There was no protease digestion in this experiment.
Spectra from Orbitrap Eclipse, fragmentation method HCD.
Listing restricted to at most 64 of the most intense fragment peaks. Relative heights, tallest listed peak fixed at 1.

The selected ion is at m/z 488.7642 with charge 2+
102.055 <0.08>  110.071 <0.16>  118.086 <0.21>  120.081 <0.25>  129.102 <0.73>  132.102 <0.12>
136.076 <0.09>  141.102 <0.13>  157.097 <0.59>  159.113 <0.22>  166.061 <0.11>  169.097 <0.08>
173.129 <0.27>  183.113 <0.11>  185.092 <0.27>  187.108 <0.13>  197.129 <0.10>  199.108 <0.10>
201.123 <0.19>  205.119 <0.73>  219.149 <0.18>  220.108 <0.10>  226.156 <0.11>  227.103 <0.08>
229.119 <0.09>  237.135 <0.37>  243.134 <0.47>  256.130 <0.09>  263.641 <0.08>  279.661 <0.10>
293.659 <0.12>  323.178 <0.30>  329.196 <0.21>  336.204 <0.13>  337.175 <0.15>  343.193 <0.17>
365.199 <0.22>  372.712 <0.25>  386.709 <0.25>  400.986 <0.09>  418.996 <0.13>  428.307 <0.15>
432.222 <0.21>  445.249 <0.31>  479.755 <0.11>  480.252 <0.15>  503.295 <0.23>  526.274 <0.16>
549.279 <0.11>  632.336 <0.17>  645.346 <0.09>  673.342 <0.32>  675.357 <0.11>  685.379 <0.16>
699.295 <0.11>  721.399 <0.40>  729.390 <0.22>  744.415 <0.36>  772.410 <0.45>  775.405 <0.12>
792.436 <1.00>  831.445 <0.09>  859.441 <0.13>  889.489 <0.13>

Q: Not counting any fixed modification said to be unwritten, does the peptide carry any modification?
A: No modification to report.

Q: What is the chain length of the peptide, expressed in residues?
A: Residues: 9.

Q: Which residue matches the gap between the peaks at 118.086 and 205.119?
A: Subtraction gives 87.033, which matches the residue mass of serine (S) (87.032).

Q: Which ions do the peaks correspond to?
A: 118.086 y1; 120.081 Imm-F; 141.102 internal-PA-CO; 157.097 a2; 169.097 internal-PA; 185.092 b2; 187.108 y2-H2O; 205.119 y2; 256.130 b3; 263.641 b5(2+); 337.175 b6(2+); 386.709 b7(2+); 445.249 y8(2+); 479.755 parent-H2O(2+); 480.252 parent-NH3(2+); 526.274 b5; 645.346 a6; 673.342 b6; 685.379 internal-PANRFV; 721.399 y6; 744.415 a7; 772.410 b7; 775.405 y7-NH3; 792.436 y7; 831.445 a8; 859.441 b8; 889.489 y8

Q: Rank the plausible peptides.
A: SPANRFVSV (0.99)

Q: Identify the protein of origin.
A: Nuclear factor 1 A-type (NFIA, Q12857), residues 481 to 489.

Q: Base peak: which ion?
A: The identity of the m/z 792.436 peak is y7: the last 7 residues (ANRFVSV), charge 1+.